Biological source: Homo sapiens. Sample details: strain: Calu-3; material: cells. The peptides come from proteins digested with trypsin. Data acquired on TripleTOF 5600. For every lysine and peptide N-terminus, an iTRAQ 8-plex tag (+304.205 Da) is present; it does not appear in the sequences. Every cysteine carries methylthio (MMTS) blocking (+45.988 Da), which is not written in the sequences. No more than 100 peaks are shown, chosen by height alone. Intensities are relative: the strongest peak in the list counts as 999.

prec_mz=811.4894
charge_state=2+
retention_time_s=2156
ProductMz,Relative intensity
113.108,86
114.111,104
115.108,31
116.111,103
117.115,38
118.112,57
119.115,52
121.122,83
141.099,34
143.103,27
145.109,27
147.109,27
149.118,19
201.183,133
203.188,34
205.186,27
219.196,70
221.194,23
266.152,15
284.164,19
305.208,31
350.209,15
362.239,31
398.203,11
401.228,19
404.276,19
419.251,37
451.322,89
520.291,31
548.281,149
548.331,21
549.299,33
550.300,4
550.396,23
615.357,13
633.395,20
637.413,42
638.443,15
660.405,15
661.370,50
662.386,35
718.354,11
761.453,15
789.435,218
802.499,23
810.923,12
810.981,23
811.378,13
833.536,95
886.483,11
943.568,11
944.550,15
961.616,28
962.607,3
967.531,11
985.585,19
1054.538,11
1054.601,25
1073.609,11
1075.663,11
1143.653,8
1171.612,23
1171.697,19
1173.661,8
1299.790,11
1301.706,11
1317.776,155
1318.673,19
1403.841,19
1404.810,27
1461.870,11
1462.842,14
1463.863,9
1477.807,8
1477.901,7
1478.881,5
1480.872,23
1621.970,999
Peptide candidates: {"GGEIQPVSVK": "99%"}
Monoisotopic mass: 1620.9660 Da; Precursor mass error: -1.1 ppm; Matched intensity: 64%; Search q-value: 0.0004; Protein match: 10 kDa heat shock protein, mitochondrial (HSPE1, P61604); Protein positions: 57-66; Organism: Homo sapiens; Precursor neutral mass: 1620.964 Da; Residues the ladder does not order: E3-I4
Annotated peaks:
ion	m/z
reporter ion	113.11
reporter ion	114.11
reporter ion	115.11
reporter ion	116.11
reporter ion	117.12
reporter ion	118.11
reporter ion	119.12
reporter ion	121.12
tag ion	305.21
b1	362.24
b2	419.25
y1	451.32
a3	520.29
y2	550.40
y3	637.41
b4	661.37
b5	789.44
p-H2O^2+	802.50
y5	833.54
b6	886.48
y6-H2O	943.57
y6-NH3	944.55
y6	961.62
b7-H2O	967.53
b8-H2O	1054.60
p	1621.97